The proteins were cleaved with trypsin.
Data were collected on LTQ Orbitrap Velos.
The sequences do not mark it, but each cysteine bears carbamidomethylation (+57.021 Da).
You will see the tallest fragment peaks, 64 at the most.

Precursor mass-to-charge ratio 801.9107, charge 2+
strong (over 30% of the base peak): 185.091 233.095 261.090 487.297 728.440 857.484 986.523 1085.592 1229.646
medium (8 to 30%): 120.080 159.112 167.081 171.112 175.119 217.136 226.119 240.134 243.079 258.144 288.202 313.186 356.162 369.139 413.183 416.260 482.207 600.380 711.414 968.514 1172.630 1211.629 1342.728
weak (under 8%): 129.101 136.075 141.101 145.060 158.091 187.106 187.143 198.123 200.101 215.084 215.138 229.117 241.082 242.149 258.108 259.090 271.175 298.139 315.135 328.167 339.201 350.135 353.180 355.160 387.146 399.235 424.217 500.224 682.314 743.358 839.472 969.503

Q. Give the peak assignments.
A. y1 +R (175.119), y2 +L (288.202), y3 +Q (416.260), y4 +A (487.297), y5 +L (600.380), y6 +Q (728.440), y7 +E (857.484), y8 +E (986.523), y9 +V (1085.592), y10 +S (1172.630), y11 +G (1229.646), y12 +I (1342.728), b2 +EM (261.090), y1-NH3 (158.091), y2-NH3 (271.175), y3-NH3 (399.235), y6-NH3 (711.414), y7-H2O (839.472), y8-H2O (968.514), y8-NH3 (969.503), y11-H2O (1211.629), b2-H2O (243.079), b3-H2O (356.162), b4-H2O (413.183), a2 (233.095), internal GS (145.060), internal SV-CO (159.112), internal IG (171.112), internal SV (187.106), internal AQ (200.101), internal VE (229.117), internal IGS-H2O (240.134), internal EE-H2O (241.082), internal QL (242.149), internal EQ (258.108), internal IGS (258.144), internal EE (259.090), internal QLA (313.186)

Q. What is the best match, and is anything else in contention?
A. {"EMIGSVEEQLAQLR": 0.99}